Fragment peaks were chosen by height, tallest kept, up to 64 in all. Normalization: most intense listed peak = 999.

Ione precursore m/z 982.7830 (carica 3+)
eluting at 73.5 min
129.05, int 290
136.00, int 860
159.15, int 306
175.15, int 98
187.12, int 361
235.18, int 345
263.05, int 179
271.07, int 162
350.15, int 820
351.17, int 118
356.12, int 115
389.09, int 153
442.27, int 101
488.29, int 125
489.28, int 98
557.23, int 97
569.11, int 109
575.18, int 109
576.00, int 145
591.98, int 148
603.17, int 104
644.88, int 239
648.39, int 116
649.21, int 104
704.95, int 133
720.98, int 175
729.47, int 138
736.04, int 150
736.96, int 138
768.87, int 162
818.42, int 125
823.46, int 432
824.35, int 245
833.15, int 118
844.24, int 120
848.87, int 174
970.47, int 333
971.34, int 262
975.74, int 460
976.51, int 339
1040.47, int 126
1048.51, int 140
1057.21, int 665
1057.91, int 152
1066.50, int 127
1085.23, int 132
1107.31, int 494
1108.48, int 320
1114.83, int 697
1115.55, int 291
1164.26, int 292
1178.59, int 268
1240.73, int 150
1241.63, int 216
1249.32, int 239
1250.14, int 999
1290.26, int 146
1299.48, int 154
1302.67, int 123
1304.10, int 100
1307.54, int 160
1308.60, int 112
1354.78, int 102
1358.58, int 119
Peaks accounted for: y1 175.15 | y4 489.28 | y8 823.46 | y9 970.47 | y11 1178.59 | y12 1307.54 | y19^2 975.74 | y20^2 1057.21 | y21^2 1114.83 | y22^2 1164.26 | y25^2 1299.48 | b2 187.12 | b3 350.15 | y24-H2O^2 1240.73 | y25-H2O^2 1290.26 | b5-H2O 488.29 | a2 159.15 | Imm-Y 136.00 | b3 13C 351.17 | y8 13C 824.35 | y9 13C 971.34 | y12 13C 1308.60
Top candidate: SVYVGNVDYGGTAQDLEAHFSSCGSINR [confident, 99%]
Monoisotopic mass: 2945.3250 Da; Matched intensity: 47%; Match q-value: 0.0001; Observed mass: 2945.327 Da; Order taken from the database: S1-V2, V4-N6, G10-L16, A18-H19, S21-G24, S25-N27

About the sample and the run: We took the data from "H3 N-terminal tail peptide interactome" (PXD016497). This sample is of Xenopus laevis origin. The study asks why the histone variant H3.3, and in particular its serine 31, is required for Xenopus gastrulation. Biotinylated H3.3 N-terminal tail peptides (wild type, S31A, phospho-mimic S31D) were used as baits in pull-downs from interphase or mitotic Xenopus egg extracts to identify proteins attracted or repelled by the S31 change. The sample: material: egg extract; extract: biotinylated H3.3 N-terminal tail peptide pull-down, streptavidin beads. Digestion: trypsin. Instrument and fragmentation method: Orbitrap Fusion, HCD. Fragment tolerance: 0.5 m/z.